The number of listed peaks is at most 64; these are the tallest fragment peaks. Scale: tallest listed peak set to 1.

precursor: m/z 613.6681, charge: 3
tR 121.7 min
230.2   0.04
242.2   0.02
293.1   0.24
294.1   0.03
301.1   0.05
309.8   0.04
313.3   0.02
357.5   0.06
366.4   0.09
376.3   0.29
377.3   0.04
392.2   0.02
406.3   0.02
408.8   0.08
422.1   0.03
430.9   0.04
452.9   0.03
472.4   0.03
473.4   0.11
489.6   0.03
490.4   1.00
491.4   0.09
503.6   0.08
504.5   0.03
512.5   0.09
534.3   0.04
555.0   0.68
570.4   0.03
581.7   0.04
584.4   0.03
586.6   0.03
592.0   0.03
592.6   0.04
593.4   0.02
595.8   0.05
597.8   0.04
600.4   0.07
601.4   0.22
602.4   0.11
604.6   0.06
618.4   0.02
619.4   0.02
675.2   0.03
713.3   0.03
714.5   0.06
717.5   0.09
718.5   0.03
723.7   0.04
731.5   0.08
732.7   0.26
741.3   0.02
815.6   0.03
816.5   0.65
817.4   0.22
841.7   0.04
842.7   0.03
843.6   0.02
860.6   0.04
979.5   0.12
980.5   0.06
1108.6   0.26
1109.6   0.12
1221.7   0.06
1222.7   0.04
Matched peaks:
y3²⁺	309.8
y4²⁺	366.4
y1	376.3
y1 M+1	377.3
b6²⁺	408.8
y5²⁺	430.9
y2-H2O	472.4
y2-NH3	473.4
y2	490.4
y2 M+1	491.4
y6²⁺	512.5
b8²⁺	555.0
y3-H2O	600.4
y3-NH3	601.4
y3-NH3 M+1	602.4
y3	618.4
y4-NH3	714.5
b5	717.5
b5 M+1	718.5
y4	731.5
b11²⁺	732.7
b6	816.5
b6 M+1	817.4
y5	860.6
b7	979.5
b7 M+1	980.5
b8	1108.6
b8 M+1	1109.6
b9	1221.7
b9 M+1	1222.7
Candidate: [TMT6plex]-ATEDAVYELQNK[TMT6plex], probability 98%
Chemical formula: C75[13C]8H133N17[15N]2O27
Calculated monoisotopic mass: 1837.9827 Da
Precursor mass error: -0.1 ppm
Matched intensity: 79%
Backbone bonds with an ion: 7 of 11
Protein: Envoplakin (Evpl, Q9D952)
Neutral mass: 1837.982 Da

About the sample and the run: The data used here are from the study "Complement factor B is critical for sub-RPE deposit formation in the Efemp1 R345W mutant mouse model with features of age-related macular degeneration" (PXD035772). This sample is of Mus musculus origin. Protein cleavage by trypsin. Precursors were fragmented using CID; instrument: Orbitrap Fusion Lumos. Fragment tolerance: 0.5 m/z.